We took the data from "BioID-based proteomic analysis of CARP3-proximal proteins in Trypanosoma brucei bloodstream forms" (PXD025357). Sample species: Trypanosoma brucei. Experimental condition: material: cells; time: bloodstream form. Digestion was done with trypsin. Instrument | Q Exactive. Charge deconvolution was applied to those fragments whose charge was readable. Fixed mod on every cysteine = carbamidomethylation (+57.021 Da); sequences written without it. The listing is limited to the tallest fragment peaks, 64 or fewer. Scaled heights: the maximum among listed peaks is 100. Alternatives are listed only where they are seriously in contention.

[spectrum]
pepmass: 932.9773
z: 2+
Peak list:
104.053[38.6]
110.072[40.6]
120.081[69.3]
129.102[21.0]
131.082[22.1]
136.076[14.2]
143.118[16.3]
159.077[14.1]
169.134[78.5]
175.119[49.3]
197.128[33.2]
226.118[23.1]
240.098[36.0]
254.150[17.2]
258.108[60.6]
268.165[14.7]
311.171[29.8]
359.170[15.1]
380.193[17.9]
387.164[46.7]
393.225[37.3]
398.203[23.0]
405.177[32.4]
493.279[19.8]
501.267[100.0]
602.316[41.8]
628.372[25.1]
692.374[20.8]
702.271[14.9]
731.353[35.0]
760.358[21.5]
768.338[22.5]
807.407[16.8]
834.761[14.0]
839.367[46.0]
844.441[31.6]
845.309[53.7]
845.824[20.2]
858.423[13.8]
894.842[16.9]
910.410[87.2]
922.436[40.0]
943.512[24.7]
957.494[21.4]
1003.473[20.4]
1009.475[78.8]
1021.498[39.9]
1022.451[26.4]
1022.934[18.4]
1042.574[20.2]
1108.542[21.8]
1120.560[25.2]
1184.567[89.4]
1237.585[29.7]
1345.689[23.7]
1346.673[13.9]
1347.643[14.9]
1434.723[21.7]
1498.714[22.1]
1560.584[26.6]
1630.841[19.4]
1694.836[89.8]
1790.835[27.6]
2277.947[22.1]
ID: AVPVGGSIYVDDGVM[+15.9949]TLR
Reliability: 0.99
Modified residues: oxidation on M15
Formula: C81H133N21O27S
Mass error: -0.0 ppm
Intensity explained: 33%
Backbone bonds with an ion: 9 of 17
Protein: Pyruvate kinase 2 (PYK2, P30616)
Observed mass: 1863.940 Da
Peak labels: 1694.836 (y16) | 1184.567 (y10) | 175.119 (y1) | 922.436 (y8) | 1021.498 (y9) | 104.053 (immonium M) | 844.441 (b9) | 311.171 (internal PVGG) | 1120.560 (y10-CH4SO) | 943.512 (b10) | 398.203 (internal PVGGS) | 1498.714 (y14) | 1434.723 (y14-CH4SO) | 957.494 (y9-CH4SO) | 692.374 (y6) | 1003.473 (y9-H2O) | 1630.841 (y16-CH4SO) | 254.150 (internal PVG) | 807.407 (y7) | 143.118 (a2) | 268.165 (b3) | 136.076 (immonium Y)